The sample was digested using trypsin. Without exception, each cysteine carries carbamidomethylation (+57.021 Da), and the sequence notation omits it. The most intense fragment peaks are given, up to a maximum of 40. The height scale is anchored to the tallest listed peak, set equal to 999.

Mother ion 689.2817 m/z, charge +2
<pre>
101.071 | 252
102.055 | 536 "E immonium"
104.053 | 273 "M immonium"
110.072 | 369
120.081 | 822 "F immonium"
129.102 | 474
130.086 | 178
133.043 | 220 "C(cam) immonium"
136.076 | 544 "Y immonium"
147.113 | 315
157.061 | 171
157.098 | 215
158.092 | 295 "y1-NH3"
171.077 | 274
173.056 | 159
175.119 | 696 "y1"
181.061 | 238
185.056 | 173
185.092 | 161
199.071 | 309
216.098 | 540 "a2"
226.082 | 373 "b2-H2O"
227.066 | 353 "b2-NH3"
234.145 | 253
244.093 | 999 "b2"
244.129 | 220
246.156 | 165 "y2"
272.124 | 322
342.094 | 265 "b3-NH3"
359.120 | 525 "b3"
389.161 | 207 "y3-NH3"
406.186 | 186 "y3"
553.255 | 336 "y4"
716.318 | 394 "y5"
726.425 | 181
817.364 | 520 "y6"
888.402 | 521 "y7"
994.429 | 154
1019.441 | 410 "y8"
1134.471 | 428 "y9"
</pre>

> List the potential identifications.
NEDMATYFCAR
Estimated confidence: secure
Other candidates: nothing close

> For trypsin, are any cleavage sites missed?
No missed cleavages.

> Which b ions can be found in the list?
b2 and b3.

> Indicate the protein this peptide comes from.
Ig-like domain-containing protein (A0ABK0LEQ2), residues 123 to 133 (other genes whose proteins hold it: 2).

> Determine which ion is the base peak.
Ion: b2. m/z: 244.093. Corresponds to the first 2 residues (NE), charge 1+.